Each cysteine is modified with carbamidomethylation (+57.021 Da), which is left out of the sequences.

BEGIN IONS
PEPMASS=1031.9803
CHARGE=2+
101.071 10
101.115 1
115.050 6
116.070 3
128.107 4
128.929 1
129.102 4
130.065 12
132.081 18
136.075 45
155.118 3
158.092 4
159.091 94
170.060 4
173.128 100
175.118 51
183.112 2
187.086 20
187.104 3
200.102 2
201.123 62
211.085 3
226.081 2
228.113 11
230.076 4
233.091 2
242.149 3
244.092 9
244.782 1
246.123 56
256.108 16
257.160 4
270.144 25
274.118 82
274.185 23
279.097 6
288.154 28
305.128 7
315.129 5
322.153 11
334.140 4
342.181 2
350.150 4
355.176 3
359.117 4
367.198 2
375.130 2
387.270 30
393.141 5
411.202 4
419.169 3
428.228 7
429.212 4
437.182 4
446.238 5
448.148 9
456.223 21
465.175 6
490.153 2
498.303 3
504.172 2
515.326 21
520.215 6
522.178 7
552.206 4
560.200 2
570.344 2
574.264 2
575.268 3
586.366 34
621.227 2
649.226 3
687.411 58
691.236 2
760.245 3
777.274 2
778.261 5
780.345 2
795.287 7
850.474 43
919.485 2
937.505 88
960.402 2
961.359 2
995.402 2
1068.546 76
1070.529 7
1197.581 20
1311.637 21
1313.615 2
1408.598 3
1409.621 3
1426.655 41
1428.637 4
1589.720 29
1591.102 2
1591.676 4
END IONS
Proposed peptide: TVAW(ox)YDNEMSYTAQLVR [0.99]
PTMs: oxidation on W4
Molecular formula: C91H135N23O30S
Precursor error: -0.3 ppm
Explained intensity: 78%
Bond coverage: 14 of 16
Neutral mass: 2061.946 Da
Residues whose order the peaks leave open: T1-V2, A3-W4
Matched peaks: 101.071 [Q immonium], 136.075 [Y immonium], 158.092 [y1-NH3], 159.091 [W immonium], 173.128 [a2], 175.118 [y1], 183.112 [b2-H2O], 200.102 [internal-AQ], 201.123 [b2], 226.081 [internal-NE-H2O], 230.076 [internal-DN], 242.149 [internal-QL], 244.092 [internal-NE], 246.123 [internal-AW(ox)-CO], 257.160 [y2-NH3], 274.118 [internal-AW(ox)], 274.185 [y2], 279.097 [internal-YD], 359.117 [internal-DNE], 375.130 [internal-NEM], 387.270 [y3], 393.141 [internal-YDN], 437.182 [internal-AW(ox)Y], 456.223 [b4-H2O], 498.303 [y4-NH3], 515.326 [y4], 522.178 [internal-YDNE], 552.206 [internal-AW(ox)YD], 586.366 [y5], 687.411 [y6], 850.474 [y7], 937.505 [y8], 995.402 [b8], 1068.546 [y9], 1197.581 [y10], 1311.637 [y11], 1409.621 [y12-NH3], 1426.655 [y12], 1589.720 [y13]

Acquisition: The proteins were cleaved with trypsin. Mass spectrometer: Q Exactive. Peaks come from MaxQuant's processed lists, in which most multiply charged fragments are given as 1+.